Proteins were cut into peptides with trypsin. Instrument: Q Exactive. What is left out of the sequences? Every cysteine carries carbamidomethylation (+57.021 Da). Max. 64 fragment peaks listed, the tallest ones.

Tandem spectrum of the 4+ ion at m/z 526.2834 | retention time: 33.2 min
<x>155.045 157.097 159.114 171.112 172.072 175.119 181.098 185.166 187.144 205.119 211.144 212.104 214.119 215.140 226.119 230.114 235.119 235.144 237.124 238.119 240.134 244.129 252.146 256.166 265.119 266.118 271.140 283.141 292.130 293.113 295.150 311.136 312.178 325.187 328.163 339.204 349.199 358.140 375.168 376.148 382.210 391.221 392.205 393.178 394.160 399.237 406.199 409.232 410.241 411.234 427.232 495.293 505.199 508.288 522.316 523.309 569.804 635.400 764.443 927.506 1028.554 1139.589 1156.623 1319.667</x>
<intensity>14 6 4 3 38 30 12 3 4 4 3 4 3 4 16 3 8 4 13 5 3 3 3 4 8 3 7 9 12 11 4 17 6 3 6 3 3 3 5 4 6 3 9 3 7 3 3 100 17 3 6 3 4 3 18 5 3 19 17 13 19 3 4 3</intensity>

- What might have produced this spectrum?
  GNVGVIGSVYQTYELIPHR
Estimated confidence: 99%
Other candidates: none in contention

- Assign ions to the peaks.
  155.045 is b2-NH3, 157.097 is int(VG), 171.112 is int(IG), 172.072 is b2, 175.119 is y1, 205.119 is y3^2, 211.144 is int(IP), 212.104 is int(QT-H2O), 214.119 is int(NV), 226.119 is int(GSV-H2O), 230.114 is int(QT), 235.119 is int(PH), 237.124 is int(TY-CO), 244.129 is int(GSV), 256.166 is int(VGV), 265.119 is int(TY), 271.140 is b3, 292.130 is int(YQ), 293.113 is int(YE), 295.150 is y2-NH3, 311.136 is b4-NH3, 312.178 is y2, 328.163 is b4, 375.168 is int(YQT-H2O), 376.148 is int(TYE-H2O), 391.221 is y3-H2O, 392.205 is y3-NH3, 393.178 is int(YQT), 394.160 is int(TYE), 399.237 is a5, 406.199 is int(YEL), 409.232 is y3, 427.232 is b5, 522.316 is y4, 569.804 is y9-H2O^2, 635.400 is y5, 764.443 is y6, 927.506 is y7, 1028.554 is y8, 1139.589 is y9-NH3, 1156.623 is y9, 1319.667 is y10

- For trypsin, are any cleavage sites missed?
  Count: 0.

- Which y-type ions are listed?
  y1, y2, y3, y4, y5, y6, y7, y8, y9 and y10.

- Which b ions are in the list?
  b2, b3, b4 and b5.

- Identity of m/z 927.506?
  The signal at m/z 927.506 corresponds to y7, namely the last 7 residues (YELIPHR), charge 1+.